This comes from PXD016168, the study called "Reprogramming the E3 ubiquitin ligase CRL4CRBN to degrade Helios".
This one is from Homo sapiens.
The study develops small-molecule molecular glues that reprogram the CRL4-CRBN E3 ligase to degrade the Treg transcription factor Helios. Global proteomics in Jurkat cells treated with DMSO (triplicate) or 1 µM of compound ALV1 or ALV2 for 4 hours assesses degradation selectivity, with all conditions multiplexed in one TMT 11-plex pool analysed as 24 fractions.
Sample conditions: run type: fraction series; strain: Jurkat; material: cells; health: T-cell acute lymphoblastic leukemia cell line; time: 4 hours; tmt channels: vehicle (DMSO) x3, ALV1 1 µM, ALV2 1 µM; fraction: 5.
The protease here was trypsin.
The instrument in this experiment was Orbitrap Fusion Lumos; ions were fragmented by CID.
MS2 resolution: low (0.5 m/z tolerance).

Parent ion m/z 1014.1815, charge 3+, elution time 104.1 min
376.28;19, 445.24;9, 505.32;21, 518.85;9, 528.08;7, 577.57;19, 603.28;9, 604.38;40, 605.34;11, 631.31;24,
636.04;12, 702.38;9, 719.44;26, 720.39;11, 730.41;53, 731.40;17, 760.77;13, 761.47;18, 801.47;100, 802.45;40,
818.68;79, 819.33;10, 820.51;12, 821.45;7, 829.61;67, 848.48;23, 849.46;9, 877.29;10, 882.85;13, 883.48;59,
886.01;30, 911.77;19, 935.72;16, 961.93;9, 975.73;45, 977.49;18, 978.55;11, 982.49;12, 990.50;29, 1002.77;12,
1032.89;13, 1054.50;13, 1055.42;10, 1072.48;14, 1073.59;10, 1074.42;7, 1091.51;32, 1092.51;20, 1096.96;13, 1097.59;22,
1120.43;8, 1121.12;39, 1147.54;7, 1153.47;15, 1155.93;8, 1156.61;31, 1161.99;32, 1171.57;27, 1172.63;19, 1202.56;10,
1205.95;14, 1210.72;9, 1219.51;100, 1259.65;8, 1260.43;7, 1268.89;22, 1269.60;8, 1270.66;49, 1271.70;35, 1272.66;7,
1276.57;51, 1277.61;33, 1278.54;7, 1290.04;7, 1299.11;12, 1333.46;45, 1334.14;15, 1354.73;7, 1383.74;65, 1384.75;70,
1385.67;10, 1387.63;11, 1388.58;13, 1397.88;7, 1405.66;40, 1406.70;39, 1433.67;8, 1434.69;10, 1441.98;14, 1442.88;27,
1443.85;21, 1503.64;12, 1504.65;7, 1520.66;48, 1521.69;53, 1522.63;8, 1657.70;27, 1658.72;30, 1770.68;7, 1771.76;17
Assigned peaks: 376.28 y(1), 445.24 b(2), 505.32 y(2), 603.28 a(3), 604.38 y(3), 605.34 y(3) iso1, 631.31 b(3), 702.38 y(4)-NH3 or a(4), 719.44 y(4), 720.39 y(4) iso1, 730.41 b(4), 731.40 b(4) iso1, 760.77 y(11)^2 or b(12)^2, 801.47 b(5), 802.45 b(5) iso1, 818.68 b(13)^2, 820.51 y(12)-H2O^2, 829.61 y(12)^2, 848.48 y(5), 849.46 y(5) iso1, 882.85 b(14)^2, 886.01 y(13)^2, 911.77 b(15)^2, 935.72 y(14)^2, 975.73 b(16)^2, 977.49 y(6), 978.55 y(6) iso1, 1054.50 b(8)-H2O, 1055.42 b(8)-H2O iso1, 1072.48 b(8), 1073.59 b(8) iso1, 1091.51 y(7), 1092.51 y(7) iso1, 1096.96 b(18)^2, 1120.43 y(18)^2, 1155.93 y(19)^2, 1161.99 b(19)^2, 1171.57 b(9), 1172.63 b(9) iso1, 1202.56 y(8)-NH3, 1205.95 y(20)^2, 1219.51 y(8), 1268.89 b(21)^2, 1270.66 b(10), 1271.70 b(10) iso1, 1276.57 y(9), 1277.61 y(9) iso1, 1299.11 y(21)^2, 1333.46 b(22)^2, 1383.74 b(11), 1384.75 b(11) iso1, 1387.63 y(10)-H2O, 1388.58 y(10)-NH3, 1405.66 y(10), 1406.70 y(10) iso1, 1503.64 y(11)-NH3, 1504.65 y(11)-NH3 iso1, 1520.66 y(11), 1521.69 y(11) iso1, 1657.70 y(12), 1658.72 y(12) iso1, 1770.68 y(13)
Best match: [TMT6plex]-SQWVAPSSVVLHDEGQNEEDVEK[TMT6plex]
Confidence: 99%
Formula: C126[13C]8H208N32[15N]2O46 | Mass error: +1.2 ppm | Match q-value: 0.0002 | Protein's organism: Homo sapiens | Observed mass: 3039.523 Da